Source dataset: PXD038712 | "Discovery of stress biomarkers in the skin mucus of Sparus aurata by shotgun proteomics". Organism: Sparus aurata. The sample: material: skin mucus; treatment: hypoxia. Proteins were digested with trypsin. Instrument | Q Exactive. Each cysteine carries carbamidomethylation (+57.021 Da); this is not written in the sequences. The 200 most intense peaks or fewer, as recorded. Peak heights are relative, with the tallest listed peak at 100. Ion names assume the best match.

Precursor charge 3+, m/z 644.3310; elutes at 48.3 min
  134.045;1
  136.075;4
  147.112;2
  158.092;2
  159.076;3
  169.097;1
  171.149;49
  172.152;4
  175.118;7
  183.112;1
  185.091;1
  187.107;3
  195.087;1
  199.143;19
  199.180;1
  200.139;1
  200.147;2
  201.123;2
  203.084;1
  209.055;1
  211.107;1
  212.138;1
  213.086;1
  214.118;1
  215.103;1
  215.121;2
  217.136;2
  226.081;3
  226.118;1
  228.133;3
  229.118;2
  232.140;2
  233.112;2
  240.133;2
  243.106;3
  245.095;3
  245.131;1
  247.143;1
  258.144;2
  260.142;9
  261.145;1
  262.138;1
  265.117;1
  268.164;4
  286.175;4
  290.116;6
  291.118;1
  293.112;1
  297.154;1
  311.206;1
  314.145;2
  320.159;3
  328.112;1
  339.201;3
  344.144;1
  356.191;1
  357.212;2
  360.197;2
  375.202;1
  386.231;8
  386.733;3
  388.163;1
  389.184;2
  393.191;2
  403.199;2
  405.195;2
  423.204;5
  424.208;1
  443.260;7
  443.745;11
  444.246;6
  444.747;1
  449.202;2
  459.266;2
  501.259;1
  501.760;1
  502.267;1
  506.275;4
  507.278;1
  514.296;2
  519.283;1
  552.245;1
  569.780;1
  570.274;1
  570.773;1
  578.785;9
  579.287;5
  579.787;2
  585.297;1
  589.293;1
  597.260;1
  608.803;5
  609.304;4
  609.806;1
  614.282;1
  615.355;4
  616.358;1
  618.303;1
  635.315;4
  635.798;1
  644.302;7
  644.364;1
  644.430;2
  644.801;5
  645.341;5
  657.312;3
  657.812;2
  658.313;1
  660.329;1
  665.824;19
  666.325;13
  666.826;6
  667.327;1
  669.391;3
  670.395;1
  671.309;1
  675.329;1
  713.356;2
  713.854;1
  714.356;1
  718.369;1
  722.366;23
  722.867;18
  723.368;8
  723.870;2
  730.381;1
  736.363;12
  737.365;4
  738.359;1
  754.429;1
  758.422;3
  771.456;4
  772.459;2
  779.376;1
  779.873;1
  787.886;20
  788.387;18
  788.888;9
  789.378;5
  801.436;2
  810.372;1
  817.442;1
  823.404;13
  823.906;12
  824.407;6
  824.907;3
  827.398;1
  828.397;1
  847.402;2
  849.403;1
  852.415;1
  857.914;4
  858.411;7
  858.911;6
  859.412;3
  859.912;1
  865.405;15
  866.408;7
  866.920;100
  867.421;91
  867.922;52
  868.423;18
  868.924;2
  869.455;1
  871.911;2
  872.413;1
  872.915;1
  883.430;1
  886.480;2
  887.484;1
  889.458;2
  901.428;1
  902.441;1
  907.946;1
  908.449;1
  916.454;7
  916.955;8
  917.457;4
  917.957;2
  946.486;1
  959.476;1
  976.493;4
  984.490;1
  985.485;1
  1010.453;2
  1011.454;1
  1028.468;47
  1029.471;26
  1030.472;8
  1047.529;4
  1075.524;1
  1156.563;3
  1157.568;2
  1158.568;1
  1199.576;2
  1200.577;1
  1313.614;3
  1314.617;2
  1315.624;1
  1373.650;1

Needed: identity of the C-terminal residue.
Arginine, i.e. R.

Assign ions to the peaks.
175.12 = y1 +R, 232.14 = y2 +G, 360.20 = y3 +Q, 459.27 = y4 +V, 615.36 = y6 +GV, 771.46 = y7 +R, 386.23 = y7++, 886.48 = y8 +D, 443.75 = y8++, 501.26 = y9++ +D, 608.80 = y11++ +SQ, 665.82 = y12++ +N, 722.37 = y13++ +I, 787.89 = y14++ +M, 823.40 = y15++ +A, 866.92 = y16++ +S, 916.45 = y17++ +V, 199.14 = b2 +VV, 286.18 = b3 +S, 357.21 = b4 +A, 1373.65 = b13, 158.09 = y1-NH3, 754.43 = y7-NH3, 869.46 = y8-NH3, 984.49 = y9-NH3, 1199.58 = y11-NH3, 1313.61 = y12-NH3, 657.31 = y12-NH3++, 713.36 = y13-H2O++, 779.38 = y14-NH3++, 857.91 = y16-H2O++, 858.41 = y16-NH3++, 907.95 = y17-NH3++, 268.16 = b3-H2O, 339.20 = b4-H2O, 1028.47 = b10-NH3, 171.15 = a2, 159.08 = internal SA, 169.10 = internal VS-H2O, 187.11 = internal VS, 200.14 = internal IN-CO, 203.08 = internal AM, 217.14 = internal MI-CO, 228.13 = internal IN, 240.13 = internal VSA-H2O, 245.13 = internal MI, 258.14 = internal VSA, 290.12 = internal SAM, 389.18 = internal VSAM, 403.20 = internal SAMI, 172.15 = a2 13C, 200.15 = b2 13C, 291.12 = internal SAM 13C, 386.73 = y7++ 13C, 444.25 = y8++ 13C, 444.75 = y8++ 13C2, 501.76 = y9++ 13C, 609.30 = y11++ 13C, 609.81 = y11++ 13C2, 616.36 = y6 13C, 657.81 = y12-NH3++ 13C, 658.31 = y12-NH3++ 13C2, 666.33 = y12++ 13C, 666.83 = y12++ 13C2, 667.33 = y12++ 13C3, 713.85 = y13-H2O++ 13C, 714.36 = y13-H2O++ 13C2, 722.87 = y13++ 13C, 723.37 = y13++ 13C2, 723.87 = y13++ 13C3, 772.46 = y7 13C, 779.87 = y14-NH3++ 13C, 788.39 = y14++ 13C, 788.89 = y14++ 13C2, 823.91 = y15++ 13C, 824.41 = y15++ 13C2, 824.91 = y15++ 13C3, 858.91 = y16-NH3++ 13C, 859.41 = y16-NH3++ 13C2, 859.91 = y16-NH3++ 13C3, 867.42 = y16++ 13C, 867.92 = y16++ 13C2, 868.42 = y16++ 13C3, 887.48 = y8 13C, 908.45 = y17-NH3++ 13C, 916.96 = y17++ 13C, 917.46 = y17++ 13C2, 917.96 = y17++ 13C3, 985.49 = y9-NH3 13C, 1029.47 = b10-NH3 13C, 1030.47 = b10-NH3 13C2, 1200.58 = y11-NH3 13C, 1314.62 = y12-NH3 13C, 1315.62 = y12-NH3 13C2

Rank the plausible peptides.
VVSAMINSQDDRGVVQGR (99%)

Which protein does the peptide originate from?
Protein-glutamine gamma-glutamyltransferase 2 (A0A671URP0), residues 228 to 245.

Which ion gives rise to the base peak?
m/z 866.920 corresponds to y16++, i.e. the last 16 residues (SAMINSQDDRGVVQGR), charge 2+.